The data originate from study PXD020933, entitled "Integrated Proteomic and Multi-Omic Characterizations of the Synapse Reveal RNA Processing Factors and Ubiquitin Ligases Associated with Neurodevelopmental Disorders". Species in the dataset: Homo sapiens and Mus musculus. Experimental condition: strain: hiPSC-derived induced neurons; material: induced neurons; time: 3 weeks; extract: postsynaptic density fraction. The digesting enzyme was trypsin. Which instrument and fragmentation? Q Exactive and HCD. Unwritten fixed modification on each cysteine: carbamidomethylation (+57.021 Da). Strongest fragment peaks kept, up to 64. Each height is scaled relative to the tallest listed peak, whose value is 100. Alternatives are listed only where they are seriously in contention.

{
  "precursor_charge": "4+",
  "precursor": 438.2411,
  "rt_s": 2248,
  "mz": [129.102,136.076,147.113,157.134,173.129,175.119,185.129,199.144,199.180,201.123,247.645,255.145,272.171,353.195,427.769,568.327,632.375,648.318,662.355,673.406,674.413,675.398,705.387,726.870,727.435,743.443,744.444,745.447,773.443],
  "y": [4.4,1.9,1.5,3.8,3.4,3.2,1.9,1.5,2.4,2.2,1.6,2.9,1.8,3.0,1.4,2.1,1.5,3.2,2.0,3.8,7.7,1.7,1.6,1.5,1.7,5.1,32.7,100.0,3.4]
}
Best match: LALEAEKVQAAHQWR
Certainty: 90%
Alternative assignments: nothing close
Mass error: +1.8 ppm
Backbone bonds with an ion: 4 of 14
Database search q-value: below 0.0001
Organism: Homo sapiens
Peak annotations: y1 (175.119), y11 2+ (662.355), y12 2+ (726.870), b2 (185.129), a2 (157.134)